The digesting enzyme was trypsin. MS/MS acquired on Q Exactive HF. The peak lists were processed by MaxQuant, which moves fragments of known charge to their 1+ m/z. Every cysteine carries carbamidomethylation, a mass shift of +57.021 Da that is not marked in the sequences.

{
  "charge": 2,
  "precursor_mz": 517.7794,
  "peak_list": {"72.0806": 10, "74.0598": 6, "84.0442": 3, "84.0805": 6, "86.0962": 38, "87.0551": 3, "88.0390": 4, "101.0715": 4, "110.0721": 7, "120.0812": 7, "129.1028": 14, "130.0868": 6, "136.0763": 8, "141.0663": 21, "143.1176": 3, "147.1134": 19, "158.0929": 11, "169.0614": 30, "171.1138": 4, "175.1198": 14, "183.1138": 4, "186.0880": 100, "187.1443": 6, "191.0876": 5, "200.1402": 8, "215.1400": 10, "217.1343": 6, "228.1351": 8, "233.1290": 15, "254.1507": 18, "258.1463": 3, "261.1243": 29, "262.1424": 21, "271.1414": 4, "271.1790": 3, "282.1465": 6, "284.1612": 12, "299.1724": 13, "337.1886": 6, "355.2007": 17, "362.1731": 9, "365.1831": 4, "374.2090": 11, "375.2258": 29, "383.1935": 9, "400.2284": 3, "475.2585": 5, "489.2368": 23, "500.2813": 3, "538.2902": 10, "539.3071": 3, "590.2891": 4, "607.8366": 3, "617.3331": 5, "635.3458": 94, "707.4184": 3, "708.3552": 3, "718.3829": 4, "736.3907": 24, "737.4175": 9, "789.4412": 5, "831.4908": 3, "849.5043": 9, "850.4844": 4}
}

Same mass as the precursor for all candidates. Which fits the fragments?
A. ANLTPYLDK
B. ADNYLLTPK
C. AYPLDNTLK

Result: A, ANLTPYLDK. Matching the b and y ions to the spectrum gives 8 for A, 1 for B and 1 for C.

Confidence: firm
Ion assignments: 186.09 [b2]; 635.35 [y5]; 86.10 [immonium L/I]; 169.06 [b2-NH3]; 261.12 [int(PY)]; 375.23 [y3]; 736.39 [y6]; 489.24 [int(PYLD)]; 262.14 [y2]; 147.11 [y1]; 233.13 [int(PY-CO)]; 129.10 [y1-H2O]; 299.17 [b3]; 158.09 [a2]; 374.21 [int(PYL)]; 538.29 [y4]; 215.14 [int(LT)]; 383.19 [b4-NH3]; 362.17 [int(TPY)]; 200.14 [int(NL-CO)]; 228.14 [int(NL)]; 136.08 [immonium Y]; 187.14 [int(LT-CO)]; 84.08 [immonium K-NH3]; 74.06 [immonium T]; 130.09 [y1-NH3]; 282.15 [b3-NH3]; 475.26 [int(LTPY)]; 617.33 [y5-H2O]; 718.38 [y6-H2O]; 88.04 [immonium D]; 271.18 [a3]; 87.06 [immonium N]